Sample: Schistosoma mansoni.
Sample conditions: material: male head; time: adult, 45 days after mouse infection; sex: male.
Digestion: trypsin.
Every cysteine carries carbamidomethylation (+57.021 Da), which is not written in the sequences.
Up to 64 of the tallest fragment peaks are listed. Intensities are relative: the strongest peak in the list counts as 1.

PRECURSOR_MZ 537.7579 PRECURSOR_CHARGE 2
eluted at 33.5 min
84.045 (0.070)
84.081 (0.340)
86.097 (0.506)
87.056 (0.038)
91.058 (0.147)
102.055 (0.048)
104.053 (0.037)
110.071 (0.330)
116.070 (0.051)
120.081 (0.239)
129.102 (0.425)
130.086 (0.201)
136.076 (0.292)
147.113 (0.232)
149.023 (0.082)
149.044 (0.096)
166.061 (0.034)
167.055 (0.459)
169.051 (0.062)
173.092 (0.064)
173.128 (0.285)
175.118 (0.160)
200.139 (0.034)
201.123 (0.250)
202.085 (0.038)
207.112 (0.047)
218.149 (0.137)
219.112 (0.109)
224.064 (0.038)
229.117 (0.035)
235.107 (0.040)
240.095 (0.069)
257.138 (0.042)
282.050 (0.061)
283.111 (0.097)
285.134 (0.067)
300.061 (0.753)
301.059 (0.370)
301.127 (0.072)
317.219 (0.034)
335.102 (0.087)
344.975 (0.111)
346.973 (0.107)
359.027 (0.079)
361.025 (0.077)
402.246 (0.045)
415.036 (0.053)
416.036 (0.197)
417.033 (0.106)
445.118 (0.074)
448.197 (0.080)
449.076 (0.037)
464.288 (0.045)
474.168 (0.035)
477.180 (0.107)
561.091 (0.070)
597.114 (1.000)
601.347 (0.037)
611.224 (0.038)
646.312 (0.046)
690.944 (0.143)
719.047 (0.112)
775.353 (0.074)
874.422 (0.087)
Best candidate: M[+15.9949]YYHFVAK (99%)
Calculated mass: 1073.5004 Da; Precursor mass error: +0.8 ppm; Matched intensity: 31%; Cleavages seen: 5 of 7; Protein match: Reticulon-like protein (A0A3Q0KD50); Location: 74-81; Measured neutral mass: 1073.501 Da; Stretches of unproven order: M1-Y3
Marked peaks: {"y(1)": 147.113, "y(2)": 218.149, "y(3)": 317.219, "y(4)": 464.288, "y(5)": 601.347, "b(3)": 474.168, "b(4)": 611.224, "y(1)-H2O": 129.102, "y(1)-NH3": 130.086, "y(2)-H2O": 200.139, "y(2)-NH3": 201.123, "a(2)": 283.111, "internal YHF": 448.197, "Imm-K-NH3": 84.081, "Imm-M": 104.053, "Imm-H": 110.071, "Imm-F": 120.081, "Imm-Y": 136.076}